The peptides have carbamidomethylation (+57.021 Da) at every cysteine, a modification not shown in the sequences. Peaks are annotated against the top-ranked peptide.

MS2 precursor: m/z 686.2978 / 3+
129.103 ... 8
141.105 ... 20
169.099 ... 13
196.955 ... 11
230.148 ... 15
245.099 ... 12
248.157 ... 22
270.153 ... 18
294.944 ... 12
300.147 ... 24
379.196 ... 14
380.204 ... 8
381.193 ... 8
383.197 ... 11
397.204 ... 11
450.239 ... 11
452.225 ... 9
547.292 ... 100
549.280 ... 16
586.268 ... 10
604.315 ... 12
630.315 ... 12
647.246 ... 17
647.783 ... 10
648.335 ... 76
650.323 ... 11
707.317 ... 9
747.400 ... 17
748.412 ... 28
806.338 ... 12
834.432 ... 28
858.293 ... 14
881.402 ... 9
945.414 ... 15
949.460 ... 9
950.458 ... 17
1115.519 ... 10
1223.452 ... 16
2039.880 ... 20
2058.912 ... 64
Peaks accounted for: 248.16 y2 | 379.20 y3 | 450.24 y4 | 547.29 y5 | 648.34 y6 | 747.40 y7 | 834.43 y8 | 949.46 y9 | 169.10 b2 | 397.20 b4 | 1223.45 b11 | 129.10 y1-H2O | 230.15 y2-H2O | 630.32 y6-H2O | 881.40 b9-H3PO4 | 141.11 a2
Leading candidate: APVEKDS[Phospho]DGEDSVTPAMTK, 0.99
Mods: phosphorylation on S7; Backbone bonds with an ion: 10 of 18; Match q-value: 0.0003; Residues the ladder does not order: A1-P2, V3-E4, K5-E10, T18-K19

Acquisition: Experimental condition: organism: Hordeum vulgare; material: seed embryo; extract: phosphopeptide enrichment (HAMMOC). Proteolytic enzyme: trypsin. The mass spectrometer was TripleTOF 5600.